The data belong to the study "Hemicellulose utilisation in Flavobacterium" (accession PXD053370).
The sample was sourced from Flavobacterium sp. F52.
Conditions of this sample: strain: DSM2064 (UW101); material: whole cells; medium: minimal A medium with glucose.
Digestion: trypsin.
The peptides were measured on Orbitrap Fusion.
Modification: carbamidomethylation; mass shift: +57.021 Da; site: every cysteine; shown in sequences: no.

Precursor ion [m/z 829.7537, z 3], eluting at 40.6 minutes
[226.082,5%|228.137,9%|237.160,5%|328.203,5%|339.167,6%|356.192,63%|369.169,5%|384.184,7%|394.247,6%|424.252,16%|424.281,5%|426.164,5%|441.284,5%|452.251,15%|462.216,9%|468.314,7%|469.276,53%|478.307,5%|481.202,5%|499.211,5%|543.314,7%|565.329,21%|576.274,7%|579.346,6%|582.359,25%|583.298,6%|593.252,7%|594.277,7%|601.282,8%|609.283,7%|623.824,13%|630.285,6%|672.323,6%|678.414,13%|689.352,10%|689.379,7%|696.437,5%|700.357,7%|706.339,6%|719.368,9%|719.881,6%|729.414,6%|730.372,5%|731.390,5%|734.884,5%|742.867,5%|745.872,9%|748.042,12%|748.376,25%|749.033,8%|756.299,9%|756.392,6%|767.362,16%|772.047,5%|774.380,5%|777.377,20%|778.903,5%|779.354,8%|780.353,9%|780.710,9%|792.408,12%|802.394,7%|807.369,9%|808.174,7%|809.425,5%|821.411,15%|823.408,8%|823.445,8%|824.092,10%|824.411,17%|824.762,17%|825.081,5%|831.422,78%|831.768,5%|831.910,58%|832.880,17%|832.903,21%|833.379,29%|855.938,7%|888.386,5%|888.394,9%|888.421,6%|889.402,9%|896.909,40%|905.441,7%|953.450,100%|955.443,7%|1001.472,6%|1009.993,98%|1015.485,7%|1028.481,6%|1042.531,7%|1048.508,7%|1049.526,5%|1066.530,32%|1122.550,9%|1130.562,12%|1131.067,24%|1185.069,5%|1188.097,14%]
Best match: LNQLIIQMDGDKAAAQAIMDAEK (confidence 98%)
PTMs: none | Molecular formula: C105H179N29O36S2 | Precursor mass error: -4.7 ppm | Share of listed intensity explained: 50% | Backbone bonds with an ion: 14 of 22 | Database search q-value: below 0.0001 | Order not fixed by the main ion series: L1-N2, D9-D11, K12-A14, D20-K23
Fragment annotation: 228.137 b2, 339.167 b3-NH3, 356.192 b3, 452.251 b4-NH3, 462.216 y4, 468.314 int. QLII, 469.276 b4, 565.329 b5-NH3, 582.359 b5, 593.252 y5, 623.824 y12^2+, 672.323 y13-H2O^2+, 678.414 b6-NH3, 706.339 y6, 756.392 b14^2+, 767.362 y15^2+, 777.377 y7, 832.880 y16^2+, 833.379 y16^2+ isotope, 855.938 b16^2+, 888.394 y17-NH3^2+, 888.421 y8-NH3, 896.909 y17^2+, 905.441 y8, 953.450 y18^2+, 1001.472 y19-NH3^2+, 1009.993 y19^2+, 1066.530 y20^2+, 1130.562 y21^2+, 1131.067 y21^2+ isotope